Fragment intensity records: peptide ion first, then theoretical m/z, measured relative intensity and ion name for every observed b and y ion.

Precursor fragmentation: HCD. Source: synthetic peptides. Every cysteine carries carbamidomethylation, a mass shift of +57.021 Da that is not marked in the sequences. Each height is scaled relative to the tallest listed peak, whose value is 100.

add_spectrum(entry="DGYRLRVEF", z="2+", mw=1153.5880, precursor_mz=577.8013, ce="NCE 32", peak_mz=[166.09, 173.06, 295.13, 336.12, 381.21, 394.20, 410.25, 430.74, 491.78, 492.22, 495.26, 520.29, 550.30, 605.30, 663.38], rel_int=[7, 1, 1, 1, 4, 1, 1, 1, 1, 1, 8, 100, 2, 1, 5], label=["y1", "b2", "y2", "b3", "b6^2", "y3", "y6^2", "b7^2", "y7^2", "b4", "b8^2", "y8^2", "y4", "b5", "y5"])

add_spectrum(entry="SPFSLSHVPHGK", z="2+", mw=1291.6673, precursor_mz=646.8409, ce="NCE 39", peak_mz=[147.11, 185.09, 204.13, 332.16, 337.69, 341.19, 378.69, 381.21, 419.19, 437.75, 438.25, 481.26, 532.28, 537.31, 545.28, 554.80, 573.79, 603.32, 619.31, 674.37, 756.37, 761.41, 855.44, 874.49, 952.49, 961.52, 1108.59], rel_int=[3, 30, 25, 22, 2, 29, 1, 2, 10, 2, 100, 3, 3, 11, 1, 2, 1, 5, 3, 6, 5, 12, 6, 5, 1, 10, 5], label=["y1", "b2", "y2", "b3", "y6^2", "y3", "b7^2", "y7^2", "b4", "y8^2", "y4", "y9^2", "b5", "y5", "b10^2", "y10^2", "b11^2", "y11^2", "b6", "y6", "b7", "y7", "b8", "y8", "b9", "y9", "y10"])

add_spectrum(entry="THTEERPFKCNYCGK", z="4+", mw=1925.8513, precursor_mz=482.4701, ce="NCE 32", peak_mz=[147.11, 204.13, 239.11, 340.16, 364.16, 401.15, 426.20, 467.55, 469.20, 486.89, 499.74, 527.23, 563.59, 587.26, 609.28, 641.27, 643.80, 729.83, 801.30], rel_int=[80, 29, 74, 9, 51, 9, 7, 14, 7, 40, 11, 24, 100, 9, 18, 21, 7, 22, 15], label=["y1", "y2", "b2", "b3", "y3", "y6^2", "b7^2", "b11^3", "b4", "y11^3", "b8^2", "y4", "y13^3", "y9^2", "y14^3", "y5", "b10^2", "y11^2", "y6"])

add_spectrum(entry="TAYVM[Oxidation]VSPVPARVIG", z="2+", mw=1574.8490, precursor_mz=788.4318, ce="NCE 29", peak_mz=[173.09, 189.12, 288.19, 336.16, 404.76, 435.22, 444.29, 448.27, 515.33, 571.32, 582.26, 612.38, 620.86, 644.84, 681.33, 694.37, 702.39, 711.45, 750.92, 768.36, 808.50, 895.54, 964.48, 994.60, 1141.64, 1240.71, 1288.67, 1387.74, 1403.77], rel_int=[13, 2, 1, 59, 1, 20, 4, 1, 2, 3, 22, 73, 4, 7, 15, 7, 4, 3, 2, 8, 99, 100, 6, 40, 33, 8, 1, 1, 2], label=["b2", "y2", "y3", "b3", "y8^2", "b4", "y4", "y9^2", "y5", "y11^2", "b5", "y6", "y12^2", "b12^2", "b6", "b13^2", "y13^2", "y7", "b14^2", "b7", "y8", "y9", "b9", "y10", "y11", "y12", "b12", "b13", "y13"])